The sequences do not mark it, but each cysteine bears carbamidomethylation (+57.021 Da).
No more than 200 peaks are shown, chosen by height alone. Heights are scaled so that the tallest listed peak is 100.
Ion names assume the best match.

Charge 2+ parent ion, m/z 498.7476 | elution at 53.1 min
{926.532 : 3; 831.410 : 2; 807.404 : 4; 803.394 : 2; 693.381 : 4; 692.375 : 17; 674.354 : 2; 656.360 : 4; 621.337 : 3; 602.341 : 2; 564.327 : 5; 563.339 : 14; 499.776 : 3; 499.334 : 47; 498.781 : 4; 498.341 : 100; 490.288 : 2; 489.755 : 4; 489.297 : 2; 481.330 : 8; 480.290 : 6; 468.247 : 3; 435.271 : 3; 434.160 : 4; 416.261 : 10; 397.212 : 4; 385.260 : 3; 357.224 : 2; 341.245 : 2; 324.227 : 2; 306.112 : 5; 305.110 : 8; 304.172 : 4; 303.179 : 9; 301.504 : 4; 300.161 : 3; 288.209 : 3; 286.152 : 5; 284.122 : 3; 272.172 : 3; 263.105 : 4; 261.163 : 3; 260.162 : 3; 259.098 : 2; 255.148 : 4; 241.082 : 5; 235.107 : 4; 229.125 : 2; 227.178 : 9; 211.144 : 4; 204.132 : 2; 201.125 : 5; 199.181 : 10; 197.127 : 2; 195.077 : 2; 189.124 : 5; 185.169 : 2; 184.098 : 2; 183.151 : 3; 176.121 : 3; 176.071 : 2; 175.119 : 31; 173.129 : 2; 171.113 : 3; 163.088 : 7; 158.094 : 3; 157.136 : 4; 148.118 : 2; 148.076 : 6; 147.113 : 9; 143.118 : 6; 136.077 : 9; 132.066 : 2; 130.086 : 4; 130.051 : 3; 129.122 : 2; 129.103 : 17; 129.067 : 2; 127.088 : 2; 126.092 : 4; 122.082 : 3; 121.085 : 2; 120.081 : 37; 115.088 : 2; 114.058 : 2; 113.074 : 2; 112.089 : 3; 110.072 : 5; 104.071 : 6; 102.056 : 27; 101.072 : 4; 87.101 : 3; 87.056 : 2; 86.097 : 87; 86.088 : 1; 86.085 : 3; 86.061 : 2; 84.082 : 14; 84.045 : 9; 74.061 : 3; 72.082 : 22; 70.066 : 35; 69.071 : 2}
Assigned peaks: 175.119 -> y1+ | 303.179 -> y2+ | 416.261 -> y3+ | 563.339 -> y4+ | 692.375 -> y5+ | 176.071 -> b1+ | 305.110 -> b2+ | 434.160 -> b3+ | 158.094 -> y1-NH3+ | 286.152 -> y2-NH3+ | 674.354 -> y5-H2O+ | 803.394 -> y6-H2O+ | 148.076 -> a1+ | 84.045 -> imm E-H2O | 86.097 -> imm L/I | 101.072 -> imm Q | 102.056 -> imm E | 112.089 -> imm R-NH3 | 120.081 -> imm F | 87.101 -> imm L/I isotope | 121.085 -> imm F isotope | 176.121 -> y1+ isotope | 693.381 -> y5+ isotope
ID: (+27.99)-FEEFLQR
Est. probability: 85%
PTMs: formylation on the N-terminus | Chemical formula: C46H65N11O14 | Calculated mass: 995.4712 Da | Error: +9.4 ppm | Share of listed intensity explained: 37% | Protein match: 2-oxoglutarate dehydrogenase complex component E1 (OGDH, Q02218) | Protein's organism: Homo sapiens | Observed mass: 995.481 Da | Order not shown by the fragments: none

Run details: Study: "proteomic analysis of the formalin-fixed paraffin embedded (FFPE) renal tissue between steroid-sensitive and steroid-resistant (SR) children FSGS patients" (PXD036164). The sample analysed here came from Homo sapiens. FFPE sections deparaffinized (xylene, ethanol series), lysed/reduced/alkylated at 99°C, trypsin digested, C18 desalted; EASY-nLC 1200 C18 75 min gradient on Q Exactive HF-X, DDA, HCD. Conditions of this sample: material: kidney biopsy, formalin-fixed paraffin-embedded; clinical group: focal segmental glomerulosclerosis (children). Digestion protease: trypsin. Fragmentation was carried out by HCD.